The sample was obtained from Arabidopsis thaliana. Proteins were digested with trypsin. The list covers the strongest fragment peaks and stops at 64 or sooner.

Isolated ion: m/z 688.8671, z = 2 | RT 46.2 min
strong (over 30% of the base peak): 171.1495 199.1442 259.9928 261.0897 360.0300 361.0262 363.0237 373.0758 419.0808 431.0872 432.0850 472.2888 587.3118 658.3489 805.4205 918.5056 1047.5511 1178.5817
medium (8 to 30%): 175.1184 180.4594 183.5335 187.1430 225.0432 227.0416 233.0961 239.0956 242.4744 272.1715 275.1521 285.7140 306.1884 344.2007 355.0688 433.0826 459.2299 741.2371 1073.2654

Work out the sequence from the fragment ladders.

Precursor m/z = 688.8671, charge = 2+, neutral mass = 1375.720 Da.

Reading from the C-terminal end, the y series starts at water plus a proton (19.018):
y1 175.1184: +156.1006 = R
y2 272.1715: +97.0531 = P
y4 472.2888: +200.1173 = perhaps L/I + S, or T + V (order unknown)
y5 587.3118: +115.0230 = D
y6 658.3489: +71.0371 = A
y7 805.4205: +147.0716 = F
y8 918.5056: +113.0851 = L/I
y9 1047.5511: +129.0455 = E
y10 1178.5817: +131.0306 = M
Subtract the last y ion from the whole peptide (MH+): 198.15 = tentatively V + V

b ladder, starting at 1.007 for a proton, read from the N-terminus:
b2 199.1442: +198.1369 = tentatively V + V
b4 459.2299: +260.0857 = perhaps E + M (order unknown)

Sequence with mass gaps: [198.1369 Da]MELFAD[200.1173 Da]PR. Read L as L or I.

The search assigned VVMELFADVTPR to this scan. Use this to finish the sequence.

VV accounts for the 198.1369 gap (calc. 198.137).
VT accounts for the 200.1173 gap (calc. 200.116).
Whole peptide: calculated 1375.717 Da, measured 1375.720.

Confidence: very strong, 99%
Fragment annotation: 171.1495 (a2), 175.1184 (y1), 199.1442 (b2), 233.0961 (int. ME-CO), 261.0897 (int. ME), 272.1715 (y2), 459.2299 (b4), 472.2888 (y4), 587.3118 (y5), 658.3489 (y6), 805.4205 (y7), 918.5056 (y8), 1047.5511 (y9), 1178.5817 (y10)